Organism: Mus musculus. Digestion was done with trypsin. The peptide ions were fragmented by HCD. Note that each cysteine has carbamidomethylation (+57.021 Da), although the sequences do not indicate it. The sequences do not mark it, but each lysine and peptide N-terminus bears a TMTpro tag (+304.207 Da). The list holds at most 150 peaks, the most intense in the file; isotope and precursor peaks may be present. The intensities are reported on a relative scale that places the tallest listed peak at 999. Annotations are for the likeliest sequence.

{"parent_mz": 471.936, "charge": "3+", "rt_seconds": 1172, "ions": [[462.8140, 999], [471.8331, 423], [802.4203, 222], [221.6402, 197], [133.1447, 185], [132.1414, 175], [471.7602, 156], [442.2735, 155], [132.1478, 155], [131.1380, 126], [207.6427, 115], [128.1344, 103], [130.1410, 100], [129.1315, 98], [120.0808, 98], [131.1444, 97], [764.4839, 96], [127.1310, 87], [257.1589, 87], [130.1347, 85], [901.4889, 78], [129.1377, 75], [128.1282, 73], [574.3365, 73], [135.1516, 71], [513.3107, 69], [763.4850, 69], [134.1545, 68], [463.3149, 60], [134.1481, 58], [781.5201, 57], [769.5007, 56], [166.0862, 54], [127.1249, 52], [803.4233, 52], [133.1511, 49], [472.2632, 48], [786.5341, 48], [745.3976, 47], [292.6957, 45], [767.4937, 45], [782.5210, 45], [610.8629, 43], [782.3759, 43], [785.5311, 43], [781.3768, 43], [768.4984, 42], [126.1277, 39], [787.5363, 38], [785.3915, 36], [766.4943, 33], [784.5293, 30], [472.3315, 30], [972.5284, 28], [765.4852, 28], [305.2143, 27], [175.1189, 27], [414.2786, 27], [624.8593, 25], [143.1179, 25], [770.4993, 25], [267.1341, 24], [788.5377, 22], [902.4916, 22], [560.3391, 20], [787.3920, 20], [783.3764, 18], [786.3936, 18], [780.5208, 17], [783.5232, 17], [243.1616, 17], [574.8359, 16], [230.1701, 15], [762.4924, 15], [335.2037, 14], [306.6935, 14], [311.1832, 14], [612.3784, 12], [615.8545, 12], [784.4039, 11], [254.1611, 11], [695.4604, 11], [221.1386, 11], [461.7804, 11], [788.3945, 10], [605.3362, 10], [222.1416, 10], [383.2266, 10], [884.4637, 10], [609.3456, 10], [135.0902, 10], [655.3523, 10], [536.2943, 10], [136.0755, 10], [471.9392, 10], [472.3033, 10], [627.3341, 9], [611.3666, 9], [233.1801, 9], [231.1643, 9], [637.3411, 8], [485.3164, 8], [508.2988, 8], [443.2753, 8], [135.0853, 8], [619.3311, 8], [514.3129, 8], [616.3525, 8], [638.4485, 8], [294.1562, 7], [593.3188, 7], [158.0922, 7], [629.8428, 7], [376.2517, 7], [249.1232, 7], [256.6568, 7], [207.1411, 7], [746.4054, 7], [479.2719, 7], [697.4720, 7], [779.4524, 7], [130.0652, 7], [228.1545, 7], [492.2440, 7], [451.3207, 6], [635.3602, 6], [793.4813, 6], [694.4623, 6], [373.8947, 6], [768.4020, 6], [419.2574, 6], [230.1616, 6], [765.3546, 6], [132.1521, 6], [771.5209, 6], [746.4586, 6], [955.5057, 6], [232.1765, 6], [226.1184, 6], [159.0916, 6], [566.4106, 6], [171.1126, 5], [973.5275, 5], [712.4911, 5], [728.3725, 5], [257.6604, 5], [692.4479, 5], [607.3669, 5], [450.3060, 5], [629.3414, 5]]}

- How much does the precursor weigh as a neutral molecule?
  From (m/z − 1.00728) × 3 we get 1412.786 Da.

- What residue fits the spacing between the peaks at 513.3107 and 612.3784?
  The observed gap, 99.0677, agrees with the residue mass of valine (V), 99.0684.

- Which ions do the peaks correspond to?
  * 166.0862 = y1
* 267.1341 = y2
* 492.2440 = y4
* 745.3976 = y6
* 802.4203 = y7
* 901.4889 = y8
* 972.5284 = y9
* 442.2735 = b1
* 221.6402 = b1^2+
* 513.3107 = b2
* 257.1589 = b2^2+
* 612.3784 = b3
* 306.6935 = b3^2+
* 335.2037 = b4^2+
* 461.7804 = b6^2+
* 574.3365 = b8^2+
* 624.8593 = b9^2+
* 249.1232 = y2-18
* 728.3725 = y6-17
* 784.4039 = y7-18
* 785.3915 = y7-17
* 884.4637 = y8-17
* 955.5057 = y9-17
* 615.8545 = b9-18^2+
* 414.2786 = a1
* 485.3164 = a2
* 471.9392 = prec^3+
* 311.1832 = int(GPR)
* 479.2719 = int(PRPQ)
* 120.0808 = imm F
* 305.2143 = tag ion
* 126.1277 = reporter ion
* 127.1249 = reporter ion
* 127.1310 = reporter ion
* 128.1282 = reporter ion
* 128.1344 = reporter ion
* 129.1315 = reporter ion
* 129.1377 = reporter ion
* 130.1347 = reporter ion
* 130.1410 = reporter ion
* 131.1380 = reporter ion
* 131.1444 = reporter ion
* 132.1414 = reporter ion
* 132.1478 = reporter ion
* 132.1521 = reporter ion
* 133.1447 = reporter ion
* 133.1511 = reporter ion
* 134.1481 = reporter ion
* 134.1545 = reporter ion
* 135.1516 = reporter ion
* 222.1416 = b1^2+ M+1
* 257.6604 = b2^2+ M+1
* 443.2753 = b1 M+1
* 514.3129 = b2 M+1
* 574.8359 = b8^2+ M+1
* 616.3525 = b9-18^2+ M+1
* 746.4054 = y6 M+1
* 786.3936 = y7-17 M+1
* 803.4233 = y7 M+1
* 902.4916 = y8 M+1
* 973.5275 = y9 M+1

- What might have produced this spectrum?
  HAVGPRPQTF - very strong

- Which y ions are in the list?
  y1, y2, y4, y6, y7, y8 and y9.

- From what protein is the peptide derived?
  Protein kinase C epsilon type (Prkce, P16054), residues 27 to 36.